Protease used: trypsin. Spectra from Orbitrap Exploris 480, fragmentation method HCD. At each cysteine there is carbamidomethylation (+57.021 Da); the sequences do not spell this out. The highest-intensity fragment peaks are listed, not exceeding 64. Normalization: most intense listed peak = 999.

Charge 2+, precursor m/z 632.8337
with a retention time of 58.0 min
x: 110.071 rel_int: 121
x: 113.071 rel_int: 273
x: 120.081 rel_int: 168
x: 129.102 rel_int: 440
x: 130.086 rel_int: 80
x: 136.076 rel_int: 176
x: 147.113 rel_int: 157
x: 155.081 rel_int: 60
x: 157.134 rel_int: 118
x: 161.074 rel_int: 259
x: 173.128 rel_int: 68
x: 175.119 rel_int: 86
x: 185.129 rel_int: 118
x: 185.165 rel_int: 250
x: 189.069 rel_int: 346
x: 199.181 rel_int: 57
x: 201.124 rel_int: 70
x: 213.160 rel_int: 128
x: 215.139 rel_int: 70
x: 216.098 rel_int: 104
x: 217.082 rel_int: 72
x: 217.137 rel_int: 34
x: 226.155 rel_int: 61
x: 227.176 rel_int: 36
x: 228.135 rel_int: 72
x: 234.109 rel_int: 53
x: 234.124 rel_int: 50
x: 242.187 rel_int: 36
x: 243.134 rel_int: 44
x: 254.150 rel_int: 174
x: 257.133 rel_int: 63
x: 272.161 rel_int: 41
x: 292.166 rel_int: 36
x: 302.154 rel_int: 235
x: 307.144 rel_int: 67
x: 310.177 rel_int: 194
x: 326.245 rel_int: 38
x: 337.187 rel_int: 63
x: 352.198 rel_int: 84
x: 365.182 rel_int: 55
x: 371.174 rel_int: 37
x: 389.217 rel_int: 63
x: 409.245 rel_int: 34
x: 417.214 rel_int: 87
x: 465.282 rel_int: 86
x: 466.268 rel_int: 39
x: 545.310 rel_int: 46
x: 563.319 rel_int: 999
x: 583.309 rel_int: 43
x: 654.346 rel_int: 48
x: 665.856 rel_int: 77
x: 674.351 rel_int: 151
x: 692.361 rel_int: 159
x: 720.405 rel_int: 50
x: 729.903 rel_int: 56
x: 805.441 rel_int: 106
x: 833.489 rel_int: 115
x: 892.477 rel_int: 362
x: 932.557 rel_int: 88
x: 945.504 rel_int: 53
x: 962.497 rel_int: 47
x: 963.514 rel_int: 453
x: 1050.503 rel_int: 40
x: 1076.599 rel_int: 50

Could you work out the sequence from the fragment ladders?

For precursor m/z 632.8337 and charge 2+: neutral mass 1263.653 Da.

y ladder from the C-terminus, baseline water + proton = 19.018:
y1 147.113: +128.095 = K
y2 310.177: +163.064 = Y
y3 409.245: +99.068 = V
y4 466.268: +57.023 = G
y5 563.319: +97.051 = P
y6 692.361: +129.042 = E
y7 805.441: +113.080 = L/I
y8 892.477: +87.036 = S
y9 963.514: +71.037 = A
y10 1076.599: +113.085 = L/I
From the final y ion to the full peptide (MH+): 188.06 = a gap consistent with G + M, or S + T

Starting from a proton (1.007), the b series reads from the N-terminus:
b2 189.069: +188.062 = a gap consistent with G + M, or S + T
b3 302.154: +113.085 = L/I

That gives (188.062 Da)LASLEPGVYK; these steps do not settle the rest. L = Leu or Ile.

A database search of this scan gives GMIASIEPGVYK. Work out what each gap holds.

GM weighs 188.062, for the gap of 188.062.
Total: 1263.653 Da calculated, 1263.653 Da from the precursor.

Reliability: 99%
Matched peaks:
m/z 147.113: y1
m/z 310.177: y2
m/z 409.245: y3
m/z 466.268: y4
m/z 563.319: y5
m/z 692.361: y6
m/z 805.441: y7
m/z 892.477: y8
m/z 963.514: y9
m/z 1076.599: y10
m/z 189.069: b2
m/z 302.154: b3
m/z 129.102: y1-H2O
m/z 130.086: y1-NH3
m/z 292.166: y2-H2O
m/z 674.351: y6-H2O
m/z 945.504: y9-H2O
m/z 161.074: a2
m/z 155.081: internal PG
m/z 157.134: internal IA-CO
m/z 173.128: internal SI-CO
m/z 185.129: internal IA
m/z 201.124: internal SI
m/z 215.139: internal IE-CO
m/z 243.134: internal IE
m/z 254.150: internal PGV
m/z 272.161: internal IAS
m/z 417.214: internal PGVY
m/z 136.076: Y immonium